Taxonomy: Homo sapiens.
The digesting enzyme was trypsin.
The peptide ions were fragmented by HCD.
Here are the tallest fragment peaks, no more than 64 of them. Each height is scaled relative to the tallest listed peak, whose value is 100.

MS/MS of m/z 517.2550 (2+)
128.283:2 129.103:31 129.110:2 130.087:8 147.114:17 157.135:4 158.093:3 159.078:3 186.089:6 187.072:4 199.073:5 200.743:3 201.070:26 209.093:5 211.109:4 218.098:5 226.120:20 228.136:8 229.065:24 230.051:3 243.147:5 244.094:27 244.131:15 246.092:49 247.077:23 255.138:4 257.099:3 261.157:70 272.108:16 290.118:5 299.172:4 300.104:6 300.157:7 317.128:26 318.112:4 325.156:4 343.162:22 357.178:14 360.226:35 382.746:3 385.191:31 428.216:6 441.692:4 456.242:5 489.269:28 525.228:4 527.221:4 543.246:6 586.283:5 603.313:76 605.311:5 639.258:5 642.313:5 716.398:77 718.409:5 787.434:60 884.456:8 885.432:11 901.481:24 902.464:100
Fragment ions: 147.114 is y1+, 261.157 is y2+, 360.226 is y3+, 489.269 is y4+, 603.313 is y5+, 716.398 is y6+, 787.434 is y7+, 902.464 is y8+, 247.077 is b2+, 318.112 is b3+, 129.103 is y1-H2O+, 130.087 is y1-NH3+, 243.147 is y2-H2O+, 244.131 is y2-NH3+, 586.283 is y5-NH3+, 884.456 is y8-H2O+, 885.432 is y8-NH3+, 229.065 is b2-H2O+, 230.051 is b2-NH3+, 300.104 is b3-H2O+, 290.118 is a3+, 159.078 is internal N(+0.98)A-CO, 187.072 is internal N(+0.98)A, 228.136 is internal LN, 244.094 is internal NE, 299.172 is internal ALN, 300.157 is internal N(+0.98)AL, 343.162 is internal NEV, 357.178 is internal LNE, 428.216 is internal ALNE
Potential peptides:
- MN(+0.98)ALNEVNK, 98%
Mods: deamidation on N2
Chemical formula: C42H72N12O16S
Monoisotopic mass: 1032.4910 Da
Error: +4.3 ppm
Residues the ladder does not order: none